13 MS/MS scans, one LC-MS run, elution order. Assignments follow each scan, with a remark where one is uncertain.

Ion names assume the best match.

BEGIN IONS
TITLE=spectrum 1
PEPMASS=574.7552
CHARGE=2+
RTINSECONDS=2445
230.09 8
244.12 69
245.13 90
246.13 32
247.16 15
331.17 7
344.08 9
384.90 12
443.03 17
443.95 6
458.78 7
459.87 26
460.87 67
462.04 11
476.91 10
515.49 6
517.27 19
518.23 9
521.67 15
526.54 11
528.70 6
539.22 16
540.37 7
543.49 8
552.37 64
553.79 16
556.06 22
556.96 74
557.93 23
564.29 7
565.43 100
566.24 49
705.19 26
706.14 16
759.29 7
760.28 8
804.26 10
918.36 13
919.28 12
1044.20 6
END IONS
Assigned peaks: 705.19 is y(5), 804.26 is y(6) +V, 918.36 is y(7) +N, 459.87 is y(7)^2+, 517.27 is y(8)^2+ +D, 230.09 is b(2) +ND, 344.08 is b(3) +N, 443.03 is b(4) +V, 556.96 is b(5) +N, 539.22 is b(5)-18, 565.43 is precursor-18^2+, 443.95 is b(4) isotope, 540.37 is b(5)-18 isotope, 557.93 is b(5) isotope
Proposed sequence: NDNVNEWEK via the M+1 peak
P(correct): 99%
Lower-ranked matches: none
Modified residues: none
Theoretical neutral mass: 1146.4942 Da
Order not fixed by the main ion series: E6-K9

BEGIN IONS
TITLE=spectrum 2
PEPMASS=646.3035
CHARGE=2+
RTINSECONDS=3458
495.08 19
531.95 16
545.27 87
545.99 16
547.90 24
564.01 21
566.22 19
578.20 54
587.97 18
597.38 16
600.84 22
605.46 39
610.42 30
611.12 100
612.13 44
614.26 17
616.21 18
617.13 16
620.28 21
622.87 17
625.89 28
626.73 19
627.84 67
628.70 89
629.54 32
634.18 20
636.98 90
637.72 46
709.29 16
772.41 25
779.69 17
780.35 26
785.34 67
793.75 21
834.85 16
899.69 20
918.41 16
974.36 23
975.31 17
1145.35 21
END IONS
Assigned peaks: 545.27 is y(5), 772.41 is y(7) +NL, 974.36 is y(9) +N[+0.9840]S, 634.18 is b(6), 1145.35 is b(11), 616.21 is b(6)-18, 636.98 is precursor-18^2+, 975.31 is y(9) isotope
Proposed sequence: SDDN[+0.9840]SNLDVLAK
P(correct): 60%
Lower-ranked matches: none

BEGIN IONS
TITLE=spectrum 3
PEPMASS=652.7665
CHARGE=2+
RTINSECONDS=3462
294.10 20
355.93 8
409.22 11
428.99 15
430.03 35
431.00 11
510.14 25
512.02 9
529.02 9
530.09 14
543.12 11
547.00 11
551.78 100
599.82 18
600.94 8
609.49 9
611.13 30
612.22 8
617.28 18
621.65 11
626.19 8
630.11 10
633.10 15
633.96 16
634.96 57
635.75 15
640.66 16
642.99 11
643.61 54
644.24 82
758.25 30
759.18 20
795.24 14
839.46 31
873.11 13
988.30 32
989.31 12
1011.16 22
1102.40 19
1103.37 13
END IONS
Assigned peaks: 294.10 is y(2) +FK, 409.22 is y(3) +D, 510.14 is y(4) +T, 611.13 is y(5) +T, 758.25 is y(6) +F, 988.30 is y(8) +N[+0.9840]D, 1102.40 is y(9) +N, 551.78 is y(9)^2+, 547.00 is b(5), 795.24 is b(7) +FT, 1011.16 is b(9) +TD, 529.02 is b(5)-18, 530.09 is b(5)-17, 643.61 is precursor-18^2+, 612.22 is y(5) isotope, 989.31 is y(8) isotope, 1103.37 is y(9) isotope
Proposed sequence: SDNN[+0.9840]DFTTDFK
P(correct): 80%
Lower-ranked matches: SDN[+0.9840]NDFTTDFK (prob. 20%)
Too few site-determining ions to place the modification firmly.
From protein: Uncharacterized protein (A0A220K8M7)
Protein positions: 30-40

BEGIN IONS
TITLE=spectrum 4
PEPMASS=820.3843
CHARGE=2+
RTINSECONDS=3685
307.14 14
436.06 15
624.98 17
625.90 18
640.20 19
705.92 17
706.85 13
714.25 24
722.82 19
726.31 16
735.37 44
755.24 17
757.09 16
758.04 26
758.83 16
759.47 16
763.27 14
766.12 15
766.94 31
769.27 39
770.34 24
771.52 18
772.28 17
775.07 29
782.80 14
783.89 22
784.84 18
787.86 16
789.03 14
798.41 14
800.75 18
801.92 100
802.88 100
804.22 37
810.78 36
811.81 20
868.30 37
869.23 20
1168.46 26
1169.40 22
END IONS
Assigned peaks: 640.20 is y(5), 769.27 is y(6) +E, 868.30 is y(7) +V, 1168.46 is y(10) +SNV, 735.37 is y(13)^2+ +N[+0.9840]GE, 772.28 is b(8), 755.24 is b(8)-17, 770.34 is y(6) isotope, 869.23 is y(7) isotope, 1169.40 is y(10) isotope
Proposed sequence: GLN[+0.9840]GESNVVEC[+57.0215]AYVK
P(correct): 75%
Lower-ranked matches: GLNGESN[+0.9840]VVEC[+57.0215]AYVK (prob. 5%)
Too few site-determining ions to place the modification firmly.

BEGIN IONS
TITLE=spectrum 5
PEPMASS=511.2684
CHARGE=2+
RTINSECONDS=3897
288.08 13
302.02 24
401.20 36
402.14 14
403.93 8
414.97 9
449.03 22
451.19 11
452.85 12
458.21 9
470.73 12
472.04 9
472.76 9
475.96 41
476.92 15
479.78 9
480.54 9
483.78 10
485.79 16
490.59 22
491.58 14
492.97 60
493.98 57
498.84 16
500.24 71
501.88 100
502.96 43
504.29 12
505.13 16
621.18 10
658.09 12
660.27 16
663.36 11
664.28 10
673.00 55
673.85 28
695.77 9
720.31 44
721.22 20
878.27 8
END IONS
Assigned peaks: 288.08 is y(2) +LR, 401.20 is y(3) +L, 500.24 is y(4) +V, 663.36 is y(5) +Y, 720.31 is y(6) +G, 475.96 is y(8)^2+ +N[+0.9840]D, 302.02 is b(3) +AN[+0.9840]D, 621.18 is b(6) +GYV, 505.13 is b(5)-17, 501.88 is precursor-18^2+, 721.22 is y(6) isotope
Proposed sequence: AN[+0.9840]DGYVLLR
P(correct): 98%
Lower-ranked matches: none
Modified residues: deamidation on N2
Theoretical neutral mass: 1020.5240 Da
From protein: Uncharacterized protein (PMACD_LOCUS15043, A0A821XK18)
Protein positions: 234-242
Order not fixed by the main ion series: N2-D3, L8-R9

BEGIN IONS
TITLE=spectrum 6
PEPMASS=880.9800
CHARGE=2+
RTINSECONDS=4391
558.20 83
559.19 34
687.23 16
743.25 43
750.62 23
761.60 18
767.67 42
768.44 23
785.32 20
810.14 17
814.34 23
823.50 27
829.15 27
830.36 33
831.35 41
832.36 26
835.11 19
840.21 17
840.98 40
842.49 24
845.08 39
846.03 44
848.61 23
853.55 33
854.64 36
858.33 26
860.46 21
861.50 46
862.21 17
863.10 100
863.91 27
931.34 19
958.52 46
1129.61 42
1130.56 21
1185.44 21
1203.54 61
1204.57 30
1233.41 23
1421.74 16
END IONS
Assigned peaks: 558.20 is y(6), 743.25 is y(9) +GGA, 830.36 is y(10) +S, 958.52 is y(12) +GA, 1233.41 is y(14) +FQ, 1421.74 is y(16) +TS, 767.67 is y(17)^2+ +I, 860.46 is b(8), 931.34 is b(9) +A, 1203.54 is b(13), 785.32 is b(7)-18, 842.49 is b(8)-18, 1185.44 is b(13)-18, 559.19 is y(6) isotope, 1204.57 is b(13) isotope
Proposed sequence: LIITSFQGASGGAPSLGGK
P(correct): 90%
Lower-ranked matches: none
Modified residues: none
Theoretical neutral mass: 1759.9468 Da
From protein: Uncharacterized protein (PIBRA_LOCUS14288, A0A9P0XJH2)
Protein positions: 169-187
Order not fixed by the main ion series: T4-S5, F6-Q7, G11-A13, P14-K19

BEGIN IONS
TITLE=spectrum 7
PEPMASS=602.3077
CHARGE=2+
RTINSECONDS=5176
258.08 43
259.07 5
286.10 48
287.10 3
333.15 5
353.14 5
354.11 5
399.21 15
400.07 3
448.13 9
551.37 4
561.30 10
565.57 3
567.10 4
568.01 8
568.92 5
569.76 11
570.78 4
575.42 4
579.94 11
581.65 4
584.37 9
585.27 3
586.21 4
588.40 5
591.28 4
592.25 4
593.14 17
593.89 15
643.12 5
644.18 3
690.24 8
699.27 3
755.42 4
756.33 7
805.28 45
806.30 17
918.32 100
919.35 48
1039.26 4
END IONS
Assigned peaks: 333.15 is y(3) +SVK, 448.13 is y(4) +D, 561.30 is y(5) +I, 690.24 is y(6) +E, 805.28 is y(7) +D, 918.32 is y(8) +L, 286.10 is b(2) +[+57.0215]-DL, 399.21 is b(3) +L, 643.12 is b(5) +DE, 756.33 is b(6) +I, 258.08 is a(2), 593.14 is precursor-18^2+, 400.07 is b(3) isotope, 644.18 is b(5) isotope, 806.30 is y(7) isotope, 919.35 is y(8) isotope
Proposed sequence: [+57.0215]-DLLDEIDSVK
P(correct): 70%
Lower-ranked matches: none

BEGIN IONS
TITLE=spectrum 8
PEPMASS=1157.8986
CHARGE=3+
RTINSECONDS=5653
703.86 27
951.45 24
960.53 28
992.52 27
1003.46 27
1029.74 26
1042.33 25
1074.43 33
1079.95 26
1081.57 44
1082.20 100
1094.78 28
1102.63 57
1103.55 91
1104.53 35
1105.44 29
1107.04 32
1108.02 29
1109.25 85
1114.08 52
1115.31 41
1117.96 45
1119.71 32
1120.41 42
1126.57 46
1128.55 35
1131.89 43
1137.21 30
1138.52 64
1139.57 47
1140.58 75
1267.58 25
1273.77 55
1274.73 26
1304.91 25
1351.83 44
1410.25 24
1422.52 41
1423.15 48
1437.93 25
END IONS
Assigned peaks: 951.45 is y(9), 1273.77 is y(24)^2+, 1351.83 is y(26)^2+ +GV, 1082.20 is y(30)^3+, 1138.52 is b(10), 1267.58 is y(12)-17, 1139.57 is b(10) isotope
Proposed sequence: LNPEEWGVNVQPYSGSPANFAVYTGVVEPHGR via the M+1 peak
P(correct): 55%
Lower-ranked matches: none

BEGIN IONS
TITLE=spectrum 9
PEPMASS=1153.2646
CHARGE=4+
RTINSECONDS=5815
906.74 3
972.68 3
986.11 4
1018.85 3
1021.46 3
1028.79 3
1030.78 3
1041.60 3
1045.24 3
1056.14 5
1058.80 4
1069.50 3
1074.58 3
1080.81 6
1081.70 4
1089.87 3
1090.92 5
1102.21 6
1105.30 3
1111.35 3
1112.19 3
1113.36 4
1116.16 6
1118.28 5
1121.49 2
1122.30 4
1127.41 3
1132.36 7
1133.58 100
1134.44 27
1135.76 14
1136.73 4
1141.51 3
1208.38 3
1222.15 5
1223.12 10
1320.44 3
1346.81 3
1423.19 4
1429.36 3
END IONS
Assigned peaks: none made
Proposed sequence: MPLALNPDEEKC[+57.0215]VPGTMYTVQC[+57.0215]NQC[+57.0215]YC[+57.0215]QLDSTLRC[+57.0215]TQK via the M+1 peak
P(correct): 55%
Lower-ranked matches: none

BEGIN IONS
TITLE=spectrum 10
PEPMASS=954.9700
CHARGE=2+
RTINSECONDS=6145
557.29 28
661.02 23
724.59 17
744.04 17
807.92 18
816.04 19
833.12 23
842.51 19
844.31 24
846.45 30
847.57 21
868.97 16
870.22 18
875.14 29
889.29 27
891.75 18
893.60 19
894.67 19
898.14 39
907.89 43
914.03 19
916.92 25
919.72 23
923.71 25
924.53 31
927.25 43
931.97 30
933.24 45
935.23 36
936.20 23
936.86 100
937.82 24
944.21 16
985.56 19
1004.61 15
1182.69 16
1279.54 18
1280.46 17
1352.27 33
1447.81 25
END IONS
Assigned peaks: 557.29 is y(4), 985.56 is y(8), 1279.54 is y(10) +FF, 1447.81 is y(12) +PA, 724.59 is y(12)^2+, 898.14 is y(15)^2+ +MES, 923.71 is b(8), 1280.46 is y(10) isotope
Proposed sequence: IMESPAFFELDAPVWR via the M+1 peak
P(correct): 45%
Lower-ranked matches: none

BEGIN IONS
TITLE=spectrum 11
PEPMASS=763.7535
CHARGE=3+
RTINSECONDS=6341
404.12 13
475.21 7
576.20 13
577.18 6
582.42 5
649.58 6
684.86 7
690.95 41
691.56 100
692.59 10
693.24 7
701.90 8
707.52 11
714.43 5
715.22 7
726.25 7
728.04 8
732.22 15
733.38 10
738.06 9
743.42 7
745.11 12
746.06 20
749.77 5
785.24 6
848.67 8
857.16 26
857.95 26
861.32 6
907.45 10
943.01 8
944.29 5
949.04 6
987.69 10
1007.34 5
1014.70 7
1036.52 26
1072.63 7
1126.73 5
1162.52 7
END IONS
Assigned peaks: 404.12 is y(3) +TQR, 475.21 is y(4) +A, 1126.73 is y(10), 714.43 is y(13)^2+ +TVT, 857.16 is y(16)^2+ +PGM, 949.04 is y(18)^2+ +AL, 1014.70 is y(19)^2+ +M, 576.20 is b(5), 861.32 is b(8) +PGM, 1162.52 is b(11) +TVT, 743.42 is b(14)^2+ +PII, 907.45 is b(17)^2+ +TNI, 943.01 is b(18)^2+ +A, 944.29 is b(9)-18, 577.18 is b(5) isotope
Proposed sequence: IFMALPGMTVTPIITNIATQR via the M+1 peak
P(correct): 90%
Lower-ranked matches: none
Modified residues: none
Theoretical neutral mass: 2287.2432 Da
From protein: Sidoreflexin (PIBRA_LOCUS11158, A0A9P0TTD6)
Protein positions: 237-257
Order not fixed by the main ion series: I1-F2, A4-L5, P6-M8, T9-T11, P12-I14, T15-I17, T19-R21

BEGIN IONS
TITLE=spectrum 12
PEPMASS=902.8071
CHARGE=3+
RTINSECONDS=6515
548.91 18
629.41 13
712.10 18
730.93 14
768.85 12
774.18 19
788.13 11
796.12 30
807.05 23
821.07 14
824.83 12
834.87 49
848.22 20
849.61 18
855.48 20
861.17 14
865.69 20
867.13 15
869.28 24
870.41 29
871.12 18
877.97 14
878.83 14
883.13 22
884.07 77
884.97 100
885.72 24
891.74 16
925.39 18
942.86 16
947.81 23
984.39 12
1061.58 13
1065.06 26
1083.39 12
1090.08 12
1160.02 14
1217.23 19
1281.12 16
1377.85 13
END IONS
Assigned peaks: 629.41 is y(7), 870.41 is y(10) +GLA, 1065.06 is y(23)^2+, 869.28 is b(17)^2+, 1160.02 is b(24)^2+, 712.10 is y(16)-18^2+
Proposed sequence: NTFDVPVGYSGQELGTAVGLAAVALGAK via the M+1 peak
P(correct): 30%
Lower-ranked matches: N[+0.9840]TFDVPVGYSGQELGTAVGLAAVALGAK (prob. 15%); WSRSAASHADRC[+57.0215]LALAAAALARPAGR (prob. 10%)

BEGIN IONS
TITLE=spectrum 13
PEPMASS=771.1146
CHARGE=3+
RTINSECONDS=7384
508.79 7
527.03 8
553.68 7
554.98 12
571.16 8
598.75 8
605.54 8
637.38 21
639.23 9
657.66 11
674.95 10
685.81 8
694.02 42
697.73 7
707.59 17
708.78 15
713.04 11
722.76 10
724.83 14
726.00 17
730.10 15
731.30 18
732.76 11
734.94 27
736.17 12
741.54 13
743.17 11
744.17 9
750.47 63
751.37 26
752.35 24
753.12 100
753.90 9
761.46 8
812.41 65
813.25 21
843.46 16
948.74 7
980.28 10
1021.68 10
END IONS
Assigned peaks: 812.41 is y(8), 843.46 is y(16)^2+, 637.38 is b(13)^2+, 694.02 is b(14)^2+ +L, 750.47 is b(15)^2+ +L, 948.74 is b(19)^2+, 1021.68 is y(10)-17, 813.25 is y(8) isotope
Proposed sequence: VAAATLVQGYVAELLPSVLAGLR
P(correct): 60%
Lower-ranked matches: none

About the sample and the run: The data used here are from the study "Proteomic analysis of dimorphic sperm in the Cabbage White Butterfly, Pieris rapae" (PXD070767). Species: Pieris rapae rapae. The study characterizes the sperm proteome of the Cabbage White butterfly, comparing fertilizing eupyrene sperm with anucleate apyrene sperm. Sperm morphs were separated by panning from wild-caught adult males, pooled three males per biological replicate (six per morph), and analyzed label-free with technical replicates. Sample details: health: wild-caught adult male. Digest: trypsin. MS instrument: Orbitrap Fusion Lumos | fragmentation: CID. MS2 resolution: low (0.5 m/z tolerance).